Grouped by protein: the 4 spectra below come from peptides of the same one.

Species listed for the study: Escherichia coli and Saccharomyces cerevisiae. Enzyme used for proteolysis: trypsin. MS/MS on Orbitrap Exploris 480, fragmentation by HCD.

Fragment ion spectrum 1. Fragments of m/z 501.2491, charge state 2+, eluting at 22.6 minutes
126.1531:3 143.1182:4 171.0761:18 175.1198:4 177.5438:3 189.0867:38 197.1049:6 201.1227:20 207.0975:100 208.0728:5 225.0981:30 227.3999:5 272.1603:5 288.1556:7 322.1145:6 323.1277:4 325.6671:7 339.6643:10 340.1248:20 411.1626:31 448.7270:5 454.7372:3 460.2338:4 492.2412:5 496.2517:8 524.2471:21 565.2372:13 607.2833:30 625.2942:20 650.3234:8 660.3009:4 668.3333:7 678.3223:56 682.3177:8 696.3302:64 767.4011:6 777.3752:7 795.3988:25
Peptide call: SHDALTAVTS
Posterior probability: 99%
Marked peaks:
* 189.0867 = y2-H2O
* 197.1049 = a2
* 201.1227 = int(VT)
* 207.0975 = y2
* 225.0981 = b2
* 272.1603 = int(TAV)
* 288.1556 = y3-H2O
* 322.1145 = b3-H2O
* 339.6643 = b7-H2O++
* 340.1248 = b3
* 411.1626 = b4
* 448.7270 = b9++
* 492.2412 = parent-H2O++
* 496.2517 = a5
* 524.2471 = b5
* 607.2833 = b6-H2O
* 625.2942 = b6
* 668.3333 = a7
* 678.3223 = b7-H2O
* 696.3302 = b7
* 767.4011 = a8
* 795.3988 = b8

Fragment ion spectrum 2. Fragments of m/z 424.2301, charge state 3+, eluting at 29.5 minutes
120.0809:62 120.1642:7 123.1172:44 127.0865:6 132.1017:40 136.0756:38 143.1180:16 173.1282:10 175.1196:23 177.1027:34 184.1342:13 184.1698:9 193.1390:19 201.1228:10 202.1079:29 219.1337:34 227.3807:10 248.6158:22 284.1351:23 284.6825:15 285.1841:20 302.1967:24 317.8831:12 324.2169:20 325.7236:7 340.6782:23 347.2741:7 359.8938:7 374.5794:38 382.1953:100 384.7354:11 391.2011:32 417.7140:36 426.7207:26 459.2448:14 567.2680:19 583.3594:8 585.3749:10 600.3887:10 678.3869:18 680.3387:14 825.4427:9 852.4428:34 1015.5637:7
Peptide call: RSHDALTAVTSL
Posterior probability: 99%
Marked peaks:
* 132.1017 = y1
* 201.1228 = y2-H2O
* 219.1337 = y2
* 248.6158 = b4++
* 284.1351 = b5++
* 340.6782 = b6++
* 382.1953 = b7-H2O++
* 391.2011 = b7++
* 417.7140 = b8-H2O++
* 426.7207 = b8++
* 567.2680 = b5
* 680.3387 = b6
* 852.4428 = b8

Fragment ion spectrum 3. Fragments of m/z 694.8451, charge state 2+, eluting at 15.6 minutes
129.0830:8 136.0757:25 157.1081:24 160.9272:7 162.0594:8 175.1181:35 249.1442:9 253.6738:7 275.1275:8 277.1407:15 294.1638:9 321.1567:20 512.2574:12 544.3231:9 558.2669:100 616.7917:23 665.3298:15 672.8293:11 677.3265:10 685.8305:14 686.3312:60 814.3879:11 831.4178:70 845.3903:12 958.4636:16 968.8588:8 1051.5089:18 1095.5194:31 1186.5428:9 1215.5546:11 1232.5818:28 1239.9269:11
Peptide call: RHHITADGYYR
Posterior probability: 99%
Marked peaks:
* 136.0757 = Y immonium
* 157.1081 = y1-H2O
* 175.1181 = y1
* 277.1407 = b2-NH3
* 294.1638 = b2
* 321.1567 = y2-NH3
* 558.2669 = y4
* 616.7917 = y10++
* 685.8305 = parent-H2O++
* 686.3312 = parent-NH3++
* 814.3879 = b7-NH3
* 831.4178 = b7
* 845.3903 = y7
* 958.4636 = y8
* 1051.5089 = b9
* 1095.5194 = y9
* 1215.5546 = y10-NH3
* 1232.5818 = y10

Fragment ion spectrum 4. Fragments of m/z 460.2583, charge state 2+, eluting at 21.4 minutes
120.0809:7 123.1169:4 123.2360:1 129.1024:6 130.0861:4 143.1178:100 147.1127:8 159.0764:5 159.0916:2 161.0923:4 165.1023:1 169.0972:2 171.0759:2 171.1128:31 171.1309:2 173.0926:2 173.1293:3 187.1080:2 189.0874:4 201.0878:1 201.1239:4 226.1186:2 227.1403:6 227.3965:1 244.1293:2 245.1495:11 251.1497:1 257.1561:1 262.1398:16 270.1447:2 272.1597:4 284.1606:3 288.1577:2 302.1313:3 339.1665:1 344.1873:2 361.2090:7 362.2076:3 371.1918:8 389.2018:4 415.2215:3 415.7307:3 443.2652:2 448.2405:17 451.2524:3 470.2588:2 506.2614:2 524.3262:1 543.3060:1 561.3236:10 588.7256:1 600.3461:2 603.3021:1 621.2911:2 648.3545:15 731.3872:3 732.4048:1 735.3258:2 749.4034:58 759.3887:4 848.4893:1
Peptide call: AVTSLSVDK
Posterior probability: 99%
Marked peaks:
* 129.1024 = y1-H2O
* 130.0861 = y1-NH3
* 143.1178 = a2
* 147.1127 = y1
* 161.0923 = int(TS-CO)
* 169.0972 = int(SV-H2O)
* 171.0759 = int(TS-H2O)
* 171.1128 = b2
* 173.1293 = int(VT-CO)
* 187.1080 = int(SV)
* 189.0874 = int(TS)
* 201.1239 = int(VT)
* 244.1293 = y2-H2O
* 262.1398 = y2
* 270.1447 = int(VTS-H2O)
* 272.1597 = b3
* 288.1577 = int(VTS)
* 361.2090 = y3
* 389.2018 = int(TSLS)
* 415.2215 = int(LSVD)
* 415.7307 = y8-H2O++
* 448.2405 = y4
* 451.2524 = parent-H2O++
* 561.3236 = y5
* 648.3545 = y6
* 731.3872 = y7-H2O
* 749.4034 = y7

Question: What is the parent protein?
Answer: Large ribosomal subunit protein bL32 (rpmF, P0A7N5, Escherichia coli).

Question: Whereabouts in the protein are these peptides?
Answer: RSHDALTAVTSL (17-28), SHDALTAVTS (18-27), AVTSLSVDK (24-32), RHHITADGYYR (40-50).

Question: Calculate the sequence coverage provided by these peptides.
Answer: Covered: 27 of 57 residues = 47%.